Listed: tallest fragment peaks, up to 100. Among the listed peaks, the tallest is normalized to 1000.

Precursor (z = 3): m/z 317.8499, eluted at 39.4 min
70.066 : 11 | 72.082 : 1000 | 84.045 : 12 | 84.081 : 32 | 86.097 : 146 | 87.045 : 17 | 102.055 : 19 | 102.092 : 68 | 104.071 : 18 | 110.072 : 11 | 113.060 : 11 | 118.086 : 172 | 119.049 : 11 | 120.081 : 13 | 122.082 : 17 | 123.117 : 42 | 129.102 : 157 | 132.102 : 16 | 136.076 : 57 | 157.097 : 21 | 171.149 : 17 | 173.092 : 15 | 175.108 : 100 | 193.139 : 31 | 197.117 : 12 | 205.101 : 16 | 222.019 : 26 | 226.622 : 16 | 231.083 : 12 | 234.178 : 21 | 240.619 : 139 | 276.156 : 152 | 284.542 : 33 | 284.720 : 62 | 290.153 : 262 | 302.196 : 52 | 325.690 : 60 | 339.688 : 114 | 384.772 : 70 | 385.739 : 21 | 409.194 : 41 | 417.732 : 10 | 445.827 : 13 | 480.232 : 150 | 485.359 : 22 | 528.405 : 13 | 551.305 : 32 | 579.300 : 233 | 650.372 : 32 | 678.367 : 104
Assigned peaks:
72.082 V immonium
110.072 H immonium
118.086 y(1)
157.097 y(2)-H2O
175.108 y(2)
205.101 b(3)(2+)
240.619 b(4)(2+)
290.153 b(5)(2+)
339.688 b(6)(2+)
409.194 b(3)
417.732 b(8)(2+)
480.232 b(4)
551.305 a(5)
579.300 b(5)
650.372 a(6)
678.367 b(6)
Sequence: RDHAVVVGV
How sure: 99%
Intensity explained: 65% | Neutral mass: 950.528 Da

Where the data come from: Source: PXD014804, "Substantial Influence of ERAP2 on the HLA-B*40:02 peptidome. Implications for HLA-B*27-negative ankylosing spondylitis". This one is from Homo sapiens. Recorded for this sample: strain: HMy2.C1R transfected with HLA-B*40:02; material: B lymphoblastoid cells; extract: HLA class I-bound peptides (W6/32 immunoaffinity, acid elution). The experiment did not involve protease digestion of the sample. Instrument: Q Exactive (fragmentation by HCD).